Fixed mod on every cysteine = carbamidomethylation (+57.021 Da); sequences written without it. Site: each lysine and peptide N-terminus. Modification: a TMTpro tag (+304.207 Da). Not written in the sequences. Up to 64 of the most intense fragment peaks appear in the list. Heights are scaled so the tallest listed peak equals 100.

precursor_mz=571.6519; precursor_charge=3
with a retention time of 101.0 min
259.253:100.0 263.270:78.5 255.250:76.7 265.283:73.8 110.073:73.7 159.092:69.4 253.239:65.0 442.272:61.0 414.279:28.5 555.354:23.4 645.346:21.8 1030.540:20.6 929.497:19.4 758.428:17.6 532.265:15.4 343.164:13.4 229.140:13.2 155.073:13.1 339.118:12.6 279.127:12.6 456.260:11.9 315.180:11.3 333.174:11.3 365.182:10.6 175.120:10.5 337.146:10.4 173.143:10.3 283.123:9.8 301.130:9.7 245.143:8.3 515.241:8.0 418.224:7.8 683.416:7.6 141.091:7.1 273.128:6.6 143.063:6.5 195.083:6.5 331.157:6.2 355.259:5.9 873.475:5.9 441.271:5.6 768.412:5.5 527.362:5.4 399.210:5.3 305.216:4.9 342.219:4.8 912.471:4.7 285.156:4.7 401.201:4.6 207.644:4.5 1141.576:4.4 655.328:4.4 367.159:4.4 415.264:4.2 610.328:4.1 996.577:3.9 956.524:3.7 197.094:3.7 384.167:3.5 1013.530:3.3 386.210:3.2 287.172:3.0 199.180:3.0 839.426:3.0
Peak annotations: 175.120: y1+ +R | 418.224: y3+ +WG | 532.265: y4+ +N | 645.346: y5+ +L | 758.428: y6+ +L | 929.497: y8+ +GN | 1030.540: y9+ +T | 442.272: b1+ +H | 555.354: b2+ +L | 683.416: b3+ +Q | 401.201: y3-NH3+ | 515.241: y4-NH3+ | 912.471: y8-NH3+ | 1013.530: y9-NH3+ | 1141.576: y10-NH3+ | 414.279: a1+ | 527.362: a2+ | 285.156: internal GNL | 110.073: Imm-H | 159.092: Imm-W | 305.216: whole tag
Call: HLQTGNLLNWGR
P(correct): 99%
Mods: only the fixed ones; Formula: C70[13C]7H122N22[15N]2O20; Matched intensity: 38%; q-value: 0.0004; Protein match: Glutamate--cysteine ligase regulatory subunit (Gclm, A0A8C2LMV7); Residues: 19-30; Protein's organism: Cricetulus griseus; Neutral mass: 1711.934 Da; Peptide ends: one end was not made by the enzyme

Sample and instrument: Sampled organism(s): Cricetulus griseus. Enzyme used for proteolysis: trypsin. MS/MS acquired on timsTOF Pro.